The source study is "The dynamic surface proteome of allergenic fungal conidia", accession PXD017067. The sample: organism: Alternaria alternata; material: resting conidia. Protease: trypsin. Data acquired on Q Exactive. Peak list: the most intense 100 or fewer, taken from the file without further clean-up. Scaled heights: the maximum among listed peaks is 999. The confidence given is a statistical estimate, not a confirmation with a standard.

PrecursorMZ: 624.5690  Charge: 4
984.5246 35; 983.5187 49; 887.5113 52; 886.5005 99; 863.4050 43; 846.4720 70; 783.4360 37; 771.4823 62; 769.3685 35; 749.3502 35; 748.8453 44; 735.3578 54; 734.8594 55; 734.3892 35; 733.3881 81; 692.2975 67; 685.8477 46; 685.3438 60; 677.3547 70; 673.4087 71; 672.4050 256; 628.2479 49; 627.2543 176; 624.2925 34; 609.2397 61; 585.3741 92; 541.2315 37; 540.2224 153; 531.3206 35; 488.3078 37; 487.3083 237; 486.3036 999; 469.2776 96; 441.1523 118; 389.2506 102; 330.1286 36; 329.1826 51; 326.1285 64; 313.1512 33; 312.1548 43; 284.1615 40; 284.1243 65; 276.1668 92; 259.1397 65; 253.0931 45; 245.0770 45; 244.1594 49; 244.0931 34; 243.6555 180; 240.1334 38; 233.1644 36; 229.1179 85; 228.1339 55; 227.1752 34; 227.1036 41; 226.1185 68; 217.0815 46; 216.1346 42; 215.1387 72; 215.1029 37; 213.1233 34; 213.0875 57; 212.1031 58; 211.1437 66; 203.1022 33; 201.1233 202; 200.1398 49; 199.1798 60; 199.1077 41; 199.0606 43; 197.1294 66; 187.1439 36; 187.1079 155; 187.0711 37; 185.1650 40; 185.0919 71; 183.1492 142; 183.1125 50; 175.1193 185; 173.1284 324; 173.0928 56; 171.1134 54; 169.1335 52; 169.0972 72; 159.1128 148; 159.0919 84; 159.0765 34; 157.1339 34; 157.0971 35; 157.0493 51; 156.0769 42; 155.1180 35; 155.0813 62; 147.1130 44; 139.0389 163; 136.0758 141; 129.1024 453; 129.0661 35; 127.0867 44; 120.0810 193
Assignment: MGHDVSPSQSDKNILDVSVPITR, probability 0.99
Modifications: none
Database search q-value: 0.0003
Assigned peaks:
486.30,y4
672.41,y6
487.31,y4 M+1
175.12,y1
243.66,y4++
627.25,b6
540.22,b5
441.15,b4
389.25,y3
886.50,y8
469.28,y4-NH3
585.37,y5
276.17,y2
673.41,y6 M+1
692.30,b13++
259.14,y2-NH3
326.13,b3
609.24,b6-H2O
887.51,y8 M+1
244.16,y4++ M+1
748.85,b14++
284.16,int VSP
488.31,y4 M+2
749.35,b14++ M+1
313.15,int PSQ